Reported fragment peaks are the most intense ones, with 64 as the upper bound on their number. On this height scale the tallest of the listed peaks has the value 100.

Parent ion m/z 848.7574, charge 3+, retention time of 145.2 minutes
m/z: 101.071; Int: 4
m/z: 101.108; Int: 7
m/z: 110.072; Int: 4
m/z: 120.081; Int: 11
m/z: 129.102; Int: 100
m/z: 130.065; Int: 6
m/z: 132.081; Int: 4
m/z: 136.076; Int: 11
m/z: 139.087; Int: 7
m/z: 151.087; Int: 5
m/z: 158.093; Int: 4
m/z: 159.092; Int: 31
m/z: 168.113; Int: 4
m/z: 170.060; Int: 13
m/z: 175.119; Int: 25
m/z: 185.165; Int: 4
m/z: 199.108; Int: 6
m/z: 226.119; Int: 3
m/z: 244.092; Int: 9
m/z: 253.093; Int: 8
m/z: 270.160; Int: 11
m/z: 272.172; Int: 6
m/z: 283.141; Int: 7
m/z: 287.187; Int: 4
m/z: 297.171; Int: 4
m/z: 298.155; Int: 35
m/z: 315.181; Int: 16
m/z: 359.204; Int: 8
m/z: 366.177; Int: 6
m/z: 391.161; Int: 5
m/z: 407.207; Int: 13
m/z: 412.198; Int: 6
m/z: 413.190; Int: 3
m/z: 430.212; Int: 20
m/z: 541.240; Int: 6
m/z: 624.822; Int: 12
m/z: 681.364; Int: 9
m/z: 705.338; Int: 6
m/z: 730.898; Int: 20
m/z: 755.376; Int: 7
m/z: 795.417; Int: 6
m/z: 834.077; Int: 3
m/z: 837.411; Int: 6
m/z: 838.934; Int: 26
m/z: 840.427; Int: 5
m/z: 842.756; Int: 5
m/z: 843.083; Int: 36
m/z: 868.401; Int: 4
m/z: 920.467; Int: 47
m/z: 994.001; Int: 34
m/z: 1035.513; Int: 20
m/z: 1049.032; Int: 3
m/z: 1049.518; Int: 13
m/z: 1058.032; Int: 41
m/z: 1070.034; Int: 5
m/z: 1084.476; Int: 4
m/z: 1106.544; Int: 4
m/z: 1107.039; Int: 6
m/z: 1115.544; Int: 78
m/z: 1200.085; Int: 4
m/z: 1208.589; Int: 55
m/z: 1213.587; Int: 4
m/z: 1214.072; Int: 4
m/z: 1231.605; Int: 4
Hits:
* KWDQFYSEVLGRPTTLSETMR 99%
PTMs: none
Theoretical neutral mass: 2543.2479 Da
Precursor error: +1.0 ppm
Explained intensity: 75%
Cleavages seen: 14 of 20
Protein: UDP-glucuronosyltransferase 2B10 (UGT2B10, P36537)
Neutral mass: 2543.250 Da
Order not shown by the fragments: G11-R12, P13-T14, T15-E18, T19-M20
Fragment assignments:
- Q immonium, 101.07
- a1, 101.11
- F immonium, 120.08
- Y immonium, 136.08
- b2^2, 158.09
- W immonium, 159.09
- y1, 175.12
- int. PT, 199.11
- int. DQ, 244.09
- a2, 287.19
- b2-H2O, 297.17
- b2-NH3, 298.16
- b2, 315.18
- int. DQF, 391.16
- y3, 407.21
- b3-H2O, 412.20
- b3, 430.21
- b4-NH3, 541.24
- y11^2, 624.82
- y12^2, 681.36
- b5, 705.34
- y13^2, 730.90
- b12^2, 755.38
- y14^2, 795.42
- y7, 837.41
- y15^2, 838.93
- precursor-H2O^3, 842.76
- precursor-NH3^3, 843.08
- b6, 868.40
- y16^2, 920.47
- y17^2, 994.00
- y9, 1035.51
- y18-H2O^2, 1049.03
- y18-NH3^2, 1049.52
- y18^2, 1058.03
- b8, 1084.48
- y19-H2O^2, 1106.54
- y19-NH3^2, 1107.04
- y19^2, 1115.54
- y20^2, 1208.59
- y11-NH3, 1231.61

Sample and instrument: Sample organism: Homo sapiens. The sample: method: Q Exactive, LC-MS/MS. The protease here was trypsin. The technique used to fragment the peptides was HCD.